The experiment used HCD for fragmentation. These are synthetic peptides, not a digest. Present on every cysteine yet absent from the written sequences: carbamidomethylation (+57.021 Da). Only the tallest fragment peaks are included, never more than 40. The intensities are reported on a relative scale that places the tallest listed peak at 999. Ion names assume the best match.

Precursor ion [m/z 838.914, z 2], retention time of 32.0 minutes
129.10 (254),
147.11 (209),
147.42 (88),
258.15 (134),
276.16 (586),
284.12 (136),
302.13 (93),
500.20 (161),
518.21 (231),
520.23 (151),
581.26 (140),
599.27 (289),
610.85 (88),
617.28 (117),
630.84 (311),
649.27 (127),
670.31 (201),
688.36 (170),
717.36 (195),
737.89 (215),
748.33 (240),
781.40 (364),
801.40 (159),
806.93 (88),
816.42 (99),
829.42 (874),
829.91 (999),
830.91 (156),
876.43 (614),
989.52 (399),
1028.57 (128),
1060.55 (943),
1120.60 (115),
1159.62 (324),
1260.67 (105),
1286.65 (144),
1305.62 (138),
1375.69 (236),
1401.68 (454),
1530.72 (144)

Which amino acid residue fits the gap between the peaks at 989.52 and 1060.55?
That is a gap of 71.03, so it matches alanine (A) (residue mass 71.04).

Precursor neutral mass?
Applying (m/z − 1.00728) × 2 yields 1675.813 Da.

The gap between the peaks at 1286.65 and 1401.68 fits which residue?
With a residue mass of 115.03, aspartate (D) matches the gap of 115.03.

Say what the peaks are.
m/z 147.11: y1
m/z 276.16: y2
m/z 520.23: y4
m/z 649.27: y5
m/z 748.33: y6
m/z 876.43: y7
m/z 989.52: y8
m/z 1060.55: y9
m/z 1159.62: y10
m/z 1260.67: y11
m/z 630.84: y11^2+
m/z 1375.69: y12
m/z 688.36: y12^2+
m/z 737.89: y13^2+
m/z 781.40: y14^2+
m/z 302.13: b3
m/z 518.21: b5
m/z 617.28: b6
m/z 801.40: b8
m/z 1028.57: b10
m/z 1286.65: b12
m/z 1401.68: b13
m/z 1530.72: b14
m/z 129.10: y1-18
m/z 258.15: y2-18
m/z 284.12: b3-18
m/z 500.20: b5-18
m/z 599.27: b6-18
m/z 670.31: b7-18
m/z 829.91: p-18^2+

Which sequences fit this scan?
{"DSVDTVAIKVEEDEK": "99%"}

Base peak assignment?
At m/z 829.91 the ion is p-18^2+, which denotes the whole peptide after loss of water.

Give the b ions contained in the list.
b3, b5, b6, b8, b10, b12, b13 and b14.

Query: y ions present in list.
y1, y2, y4, y5, y6, y7, y8, y9, y10, y11, y12, y13 and y14.

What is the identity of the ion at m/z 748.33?
What appears at m/z 748.33 is y6, namely the last 6 residues (VEEDEK), charge 1+.